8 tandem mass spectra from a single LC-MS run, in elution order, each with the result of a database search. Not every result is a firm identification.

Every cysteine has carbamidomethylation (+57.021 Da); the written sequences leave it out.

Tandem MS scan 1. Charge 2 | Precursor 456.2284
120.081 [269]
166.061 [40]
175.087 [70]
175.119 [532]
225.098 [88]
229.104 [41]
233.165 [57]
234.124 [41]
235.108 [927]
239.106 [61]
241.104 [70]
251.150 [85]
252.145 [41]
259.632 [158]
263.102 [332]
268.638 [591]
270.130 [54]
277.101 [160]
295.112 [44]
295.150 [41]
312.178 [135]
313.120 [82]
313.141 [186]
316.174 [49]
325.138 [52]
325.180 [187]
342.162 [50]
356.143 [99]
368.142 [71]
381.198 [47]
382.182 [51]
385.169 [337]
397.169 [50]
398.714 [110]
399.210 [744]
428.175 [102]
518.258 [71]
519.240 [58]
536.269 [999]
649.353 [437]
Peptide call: DFLHSHR
P(correct): 0.99
Lower-ranked matches: -
Fragment ions: 120.081 (immonium F); 175.119 (y1); 225.098 (HS internal); 235.108 (a2); 251.150 (LH internal); 259.632 (y4-H2O++); 263.102 (b2); 268.638 (y4++); 295.150 (y2-NH3); 312.178 (y2); 316.174 (y5-H2O++); 325.180 (y5++); 381.198 (y3-H2O); 382.182 (y3-NH3); 398.714 (y6++); 399.210 (y3); 518.258 (y4-H2O); 519.240 (y4-NH3); 536.269 (y4); 649.353 (y5)

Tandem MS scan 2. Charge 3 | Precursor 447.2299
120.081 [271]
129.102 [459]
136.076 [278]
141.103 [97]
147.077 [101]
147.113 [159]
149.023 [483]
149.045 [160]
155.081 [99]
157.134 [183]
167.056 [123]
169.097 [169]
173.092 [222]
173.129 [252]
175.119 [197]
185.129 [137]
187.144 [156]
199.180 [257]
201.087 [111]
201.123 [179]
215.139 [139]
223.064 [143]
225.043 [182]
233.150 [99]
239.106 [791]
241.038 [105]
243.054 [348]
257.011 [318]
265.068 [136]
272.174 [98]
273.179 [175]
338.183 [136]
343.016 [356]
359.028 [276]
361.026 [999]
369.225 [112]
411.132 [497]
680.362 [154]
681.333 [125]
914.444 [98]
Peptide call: LSGSQHFDVPPR
P(correct): 0.40
Lower-ranked matches: -
Fragment ions: 120.081 (immonium F); 173.129 (a2); 175.119 (y1); 201.123 (b2); 272.174 (y2); 369.225 (y3)

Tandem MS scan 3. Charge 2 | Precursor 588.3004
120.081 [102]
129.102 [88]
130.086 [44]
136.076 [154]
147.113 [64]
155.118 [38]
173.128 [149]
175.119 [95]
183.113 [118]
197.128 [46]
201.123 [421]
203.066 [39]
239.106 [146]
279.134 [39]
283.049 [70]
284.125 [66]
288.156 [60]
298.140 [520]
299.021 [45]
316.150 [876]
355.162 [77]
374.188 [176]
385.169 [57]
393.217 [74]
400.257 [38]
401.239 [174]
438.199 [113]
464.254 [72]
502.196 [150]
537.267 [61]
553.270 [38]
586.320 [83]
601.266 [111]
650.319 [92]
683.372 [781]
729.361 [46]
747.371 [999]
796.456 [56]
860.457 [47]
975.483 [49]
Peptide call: LSDIPGEAM[+15.9949]VK
P(correct): 0.99
Lower-ranked matches: -
Fragment ions: 129.102 (y1-H2O); 130.086 (y1-NH3); 147.113 (y1); 173.128 (a2); 183.113 (b2-H2O); 201.123 (b2); 203.066 (SD internal); 284.125 (PGE internal); 288.156 (a3); 298.140 (b3-H2O); 316.150 (b3); 355.162 (PGEA internal); 374.188 (y7++); 393.217 (y3); 400.257 (y4-CH4SO); 464.254 (y4); 502.196 (PGEAM[+15.9949] internal); 586.320 (y6-CH4SO); 601.266 (PGEAM[+15.9949]V internal); 650.319 (y6); 683.372 (y7-CH4SO); 729.361 (y7-H2O); 747.371 (y7); 796.456 (y8-CH4SO); 860.457 (y8); 975.483 (y9)

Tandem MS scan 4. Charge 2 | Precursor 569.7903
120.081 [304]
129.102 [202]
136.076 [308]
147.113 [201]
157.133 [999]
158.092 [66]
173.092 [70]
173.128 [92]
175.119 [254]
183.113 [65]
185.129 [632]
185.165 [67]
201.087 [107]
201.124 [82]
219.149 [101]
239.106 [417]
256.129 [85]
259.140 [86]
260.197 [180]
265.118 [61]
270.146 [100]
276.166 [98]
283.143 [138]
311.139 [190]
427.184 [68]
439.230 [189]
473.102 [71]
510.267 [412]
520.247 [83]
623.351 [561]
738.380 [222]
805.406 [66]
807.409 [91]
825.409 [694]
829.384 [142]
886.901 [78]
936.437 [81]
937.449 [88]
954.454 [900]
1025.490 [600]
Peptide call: LAESDLAYTR
P(correct): 0.99
Lower-ranked matches: -
Fragment ions: 136.076 (immonium Y); 157.133 (a2); 158.092 (y1-NH3); 173.092 (AE-CO internal); 175.119 (y1); 185.129 (b2); 201.087 (AE internal); 259.140 (y2-NH3); 265.118 (YT internal); 276.166 (y2); 439.230 (y3); 510.267 (y4); 623.351 (y5); 738.380 (y6); 825.409 (y7); 936.437 (y8-H2O); 954.454 (y8); 1025.490 (y9)

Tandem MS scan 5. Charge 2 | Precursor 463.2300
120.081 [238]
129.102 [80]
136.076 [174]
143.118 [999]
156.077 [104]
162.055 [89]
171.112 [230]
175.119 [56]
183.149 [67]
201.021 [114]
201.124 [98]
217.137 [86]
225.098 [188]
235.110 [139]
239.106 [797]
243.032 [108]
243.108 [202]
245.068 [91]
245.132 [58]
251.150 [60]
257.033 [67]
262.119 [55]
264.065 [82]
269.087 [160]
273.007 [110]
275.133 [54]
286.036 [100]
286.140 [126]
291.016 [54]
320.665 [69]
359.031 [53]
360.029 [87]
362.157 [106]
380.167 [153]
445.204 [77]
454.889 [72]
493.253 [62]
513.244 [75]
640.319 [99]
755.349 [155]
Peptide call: GLDFLHSH
P(correct): 0.99
Lower-ranked matches: -
Fragment ions: 120.081 (immonium F); 143.118 (a2); 156.077 (y1); 171.112 (b2); 225.098 (y2-H2O); 243.108 (y2); 251.150 (LH internal); 286.140 (b3); 320.665 (y5++); 362.157 (y3-H2O); 380.167 (y3); 493.253 (y4); 513.244 (DFLH internal); 640.319 (y5); 755.349 (y6)

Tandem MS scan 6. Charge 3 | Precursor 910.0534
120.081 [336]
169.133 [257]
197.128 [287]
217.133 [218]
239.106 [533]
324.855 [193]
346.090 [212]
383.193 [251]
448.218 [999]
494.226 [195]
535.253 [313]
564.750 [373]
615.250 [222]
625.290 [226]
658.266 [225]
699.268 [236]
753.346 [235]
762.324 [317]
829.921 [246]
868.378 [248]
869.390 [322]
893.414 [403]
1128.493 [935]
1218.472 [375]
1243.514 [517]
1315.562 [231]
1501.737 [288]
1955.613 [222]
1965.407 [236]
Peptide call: FAQYHDPDDEPVADPYDQSFESR
P(correct): 0.90
Lower-ranked matches: -
Fragment ions: 120.081 (immonium F); 383.193 (PVAD internal); 564.750 (y9++); 625.290 (y5); 658.266 (b11++); 753.346 (y6); 762.324 (b6); 868.378 (y7); 1128.493 (y9); 1218.472 (b10); 1243.514 (y10)

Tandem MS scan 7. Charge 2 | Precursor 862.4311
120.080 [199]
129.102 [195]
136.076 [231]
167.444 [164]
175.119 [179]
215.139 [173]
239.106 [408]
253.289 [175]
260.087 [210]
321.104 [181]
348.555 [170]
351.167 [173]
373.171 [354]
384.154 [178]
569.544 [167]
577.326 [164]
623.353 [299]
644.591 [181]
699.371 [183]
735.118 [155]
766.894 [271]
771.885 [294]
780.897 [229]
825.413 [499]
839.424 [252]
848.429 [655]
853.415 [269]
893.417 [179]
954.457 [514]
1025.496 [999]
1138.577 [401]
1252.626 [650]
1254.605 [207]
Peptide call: LSGDVNLAESDLAYTR
P(correct): 0.99
Lower-ranked matches: -
Fragment ions: 136.076 (immonium Y); 175.119 (y1); 260.087 (SGD internal); 373.171 (b4); 623.353 (y5); 699.371 (b7); 825.413 (y7); 853.415 (precursor-H2O++); 954.457 (y8); 1025.496 (y9); 1138.577 (y10); 1252.626 (y11)

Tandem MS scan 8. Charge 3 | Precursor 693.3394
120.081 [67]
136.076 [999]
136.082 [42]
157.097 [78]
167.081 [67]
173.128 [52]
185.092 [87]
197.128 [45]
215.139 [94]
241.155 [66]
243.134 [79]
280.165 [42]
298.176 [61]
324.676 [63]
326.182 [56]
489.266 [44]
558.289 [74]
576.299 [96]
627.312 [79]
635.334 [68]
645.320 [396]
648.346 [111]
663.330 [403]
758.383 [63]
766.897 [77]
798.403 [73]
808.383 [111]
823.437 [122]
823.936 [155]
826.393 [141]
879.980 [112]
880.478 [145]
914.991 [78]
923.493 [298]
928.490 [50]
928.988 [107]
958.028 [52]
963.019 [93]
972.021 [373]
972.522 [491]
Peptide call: HISQISVAEDDDESLLGHL
P(correct): 0.30
Lower-ranked matches: -
Fragment ions: 324.676 (b6-H2O++); 326.182 (y3); 648.346 (b6-H2O)

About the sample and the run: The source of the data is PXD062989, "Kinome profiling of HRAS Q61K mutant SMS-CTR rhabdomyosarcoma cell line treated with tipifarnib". The sample analysed here came from Homo sapiens. Cell lysates (1 mg protein) enriched on multiplexed kinase inhibitor beads, eluted, reduced/alkylated, trypsin digested, C18 desalted; 120-min nanoLC gradient on 25 cm EASY-Spray C18, Orbitrap Exploris 480 DDA HCD. Digestion of the proteins employed trypsin. Ions fragmented via HCD.